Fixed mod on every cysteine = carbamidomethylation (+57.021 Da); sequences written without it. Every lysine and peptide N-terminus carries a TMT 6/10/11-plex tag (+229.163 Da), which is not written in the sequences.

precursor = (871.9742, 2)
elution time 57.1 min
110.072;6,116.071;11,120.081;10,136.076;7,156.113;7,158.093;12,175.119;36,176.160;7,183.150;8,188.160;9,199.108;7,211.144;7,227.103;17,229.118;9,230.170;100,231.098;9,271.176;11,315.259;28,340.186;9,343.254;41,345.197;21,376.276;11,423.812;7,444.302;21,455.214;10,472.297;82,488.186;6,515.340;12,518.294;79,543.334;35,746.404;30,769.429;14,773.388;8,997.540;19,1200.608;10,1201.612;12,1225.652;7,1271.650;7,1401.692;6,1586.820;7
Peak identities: {"175.119": "y1", "518.294": "y4", "746.404": "y6", "1200.608": "y10", "1271.650": "y11", "343.254": "b1", "472.297": "b2", "543.334": "b3", "769.429": "b5", "997.540": "b7", "1225.652": "b9", "158.093": "y1-NH3", "271.176": "y2-NH3", "315.259": "a1", "444.302": "a2", "515.340": "a3", "199.108": "int(PE-CO)", "227.103": "int(PE)", "229.118": "int(LD)", "231.098": "int(SE[Methyl])", "340.186": "int(PEL)", "455.214": "int(PELD)", "230.170": "tag ion", "1201.612": "y10+i"}
Best match: LEAPELDLDSE[Methyl]LR
Probability correct: 90%
Calculated mass: 1741.9301 Da; Error: +2.2 ppm; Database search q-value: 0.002; Protein match: Titin (Ttn, A2ASS6)

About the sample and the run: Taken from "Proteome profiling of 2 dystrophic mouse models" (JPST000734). Organism of origin: Mus musculus. The sample: strain: C57BL/6 background; material: tibialis anterior muscle; health: mixed: healthy and Duchenne muscular dystrophy models; multiplexed genotypes: wild type, mdx, mdx52 (3 mice each); fraction: IEF fraction 08. The sample was digested using trypsin. Acquisition details: instrument Q Exactive, fragmentation HCD.